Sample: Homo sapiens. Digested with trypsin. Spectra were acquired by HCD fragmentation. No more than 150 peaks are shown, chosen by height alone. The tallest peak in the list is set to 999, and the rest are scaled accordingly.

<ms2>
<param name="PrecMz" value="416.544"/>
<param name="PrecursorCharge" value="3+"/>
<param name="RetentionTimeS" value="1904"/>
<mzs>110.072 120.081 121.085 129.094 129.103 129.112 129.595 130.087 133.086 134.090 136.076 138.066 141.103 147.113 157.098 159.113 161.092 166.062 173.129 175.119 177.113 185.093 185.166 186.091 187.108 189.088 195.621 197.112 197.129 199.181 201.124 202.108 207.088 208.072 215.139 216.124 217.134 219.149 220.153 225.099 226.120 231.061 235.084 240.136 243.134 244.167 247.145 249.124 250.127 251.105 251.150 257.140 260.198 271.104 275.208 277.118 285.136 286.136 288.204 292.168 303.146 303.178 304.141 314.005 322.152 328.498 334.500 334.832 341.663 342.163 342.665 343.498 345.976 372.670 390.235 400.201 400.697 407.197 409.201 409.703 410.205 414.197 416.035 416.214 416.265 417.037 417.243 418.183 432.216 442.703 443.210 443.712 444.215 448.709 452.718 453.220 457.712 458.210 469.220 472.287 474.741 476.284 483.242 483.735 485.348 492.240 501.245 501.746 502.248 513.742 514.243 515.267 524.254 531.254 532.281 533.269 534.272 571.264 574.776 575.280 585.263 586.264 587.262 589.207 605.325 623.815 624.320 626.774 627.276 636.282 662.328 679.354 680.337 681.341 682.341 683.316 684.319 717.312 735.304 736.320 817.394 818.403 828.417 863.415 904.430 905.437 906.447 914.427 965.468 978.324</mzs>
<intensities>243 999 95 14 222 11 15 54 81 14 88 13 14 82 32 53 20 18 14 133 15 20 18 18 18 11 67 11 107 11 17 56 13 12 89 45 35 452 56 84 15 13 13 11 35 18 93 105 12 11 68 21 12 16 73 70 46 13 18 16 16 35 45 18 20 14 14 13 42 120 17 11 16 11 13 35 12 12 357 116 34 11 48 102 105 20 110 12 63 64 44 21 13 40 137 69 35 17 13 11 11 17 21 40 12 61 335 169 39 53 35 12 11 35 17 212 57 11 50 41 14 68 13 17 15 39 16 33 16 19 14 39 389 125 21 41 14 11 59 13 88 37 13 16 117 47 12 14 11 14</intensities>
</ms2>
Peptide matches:
1. VFPSHFTQ[Deamidated]QR [0.90]
2. VFPSHFTQQ[Deamidated]R [0.05]
Modified residues: deamidation on Q8 | From protein: E3 ubiquitin-protein ligase HUWE1 (HUWE1, Q7Z6Z7) | Residues: 3346-3355 | Taxon: Homo sapiens | Observed mass: 1246.610 Da | Order taken from the database: none
Peaks accounted for (best match): H immonium 110.072 | F immonium 120.081 | F immonium iso1 121.085 | internal PS-28 157.098 | y1 175.119 | internal PS 185.093 | internal SH-18 207.088 | a2 219.149 | a2 iso1 220.153 | internal SH 225.099 | b2 247.145 | internal FT 249.124 | internal FT iso1 250.127 | internal HF-28 257.140 | internal HF 285.136 | internal HF iso1 286.136 | y2 303.178 | internal PSH-18 304.141 | internal PSH 322.152 | y8^3+ 334.500 | y8^3+ iso1 334.832 | y6-18^2+ 400.201 | y6^2+ 409.201 | y6^2+ iso1 409.703 | y6^2+ iso2 410.205 | y3 432.216 | y7^2+ 452.718 | y7^2+ iso1 453.220 | internal FPSH 469.220 | y8-18^2+ 492.240 | y8^2+ 501.245 | y8^2+ iso1 501.746 | y8^2+ iso2 502.248 | y4 533.269 | y4 iso1 534.272 | y9^2+ 574.776 | y9^2+ iso1 575.280 | y5-18 662.328 | y5 680.337 | y5 iso1 681.341 | y5 iso2 682.341 | y6 817.394 | y6 iso1 818.403 | y7 904.430 | y7 iso1 905.437 | y7 iso2 906.447